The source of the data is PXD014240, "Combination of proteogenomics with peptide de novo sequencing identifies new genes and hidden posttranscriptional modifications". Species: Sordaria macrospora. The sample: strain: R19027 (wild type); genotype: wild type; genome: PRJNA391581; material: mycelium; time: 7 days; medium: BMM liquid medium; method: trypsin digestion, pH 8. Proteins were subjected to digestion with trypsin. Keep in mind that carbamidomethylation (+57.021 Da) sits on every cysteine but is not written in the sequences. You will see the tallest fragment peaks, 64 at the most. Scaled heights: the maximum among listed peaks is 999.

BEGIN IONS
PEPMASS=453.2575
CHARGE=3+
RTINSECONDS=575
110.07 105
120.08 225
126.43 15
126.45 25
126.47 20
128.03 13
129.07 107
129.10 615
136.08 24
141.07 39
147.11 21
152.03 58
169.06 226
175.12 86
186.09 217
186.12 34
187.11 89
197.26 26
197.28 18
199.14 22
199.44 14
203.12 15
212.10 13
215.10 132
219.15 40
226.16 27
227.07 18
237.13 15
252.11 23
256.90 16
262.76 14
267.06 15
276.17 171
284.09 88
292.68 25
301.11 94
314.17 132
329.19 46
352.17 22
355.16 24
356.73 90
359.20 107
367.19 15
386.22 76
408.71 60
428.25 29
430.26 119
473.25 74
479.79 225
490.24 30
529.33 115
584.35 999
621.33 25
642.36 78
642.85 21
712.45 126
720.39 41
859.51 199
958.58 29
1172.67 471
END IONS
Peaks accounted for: 175.12 = y1, 359.20 = y3, 584.35 = y5, 292.68 = y5++, 712.45 = y6, 356.73 = y6++, 859.51 = y7, 430.26 = y7++, 958.58 = y8, 479.79 = y8++, 529.33 = y9++, 1172.67 = y10, 186.09 = b2, 301.11 = b3, 642.36 = y11-NH3++, 169.06 = b2-NH3, 284.09 = b3-NH3, 187.11 = internal DV-CO, 199.14 = internal VV, 215.10 = internal DV, 226.16 = internal KP, 276.17 = internal FK, 314.17 = internal DVV, 120.08 = immonium F
Top candidate: GQDVVFKPKPSR, 99%
Modified residues: none
Precursor error: -0.5 ppm
Protein match: SGF29 C-terminal domain-containing protein (SMACR_06921, A0A8S8ZZN4)
Residues the ladder does not order: G1-Q2, P8-K9, P10-S11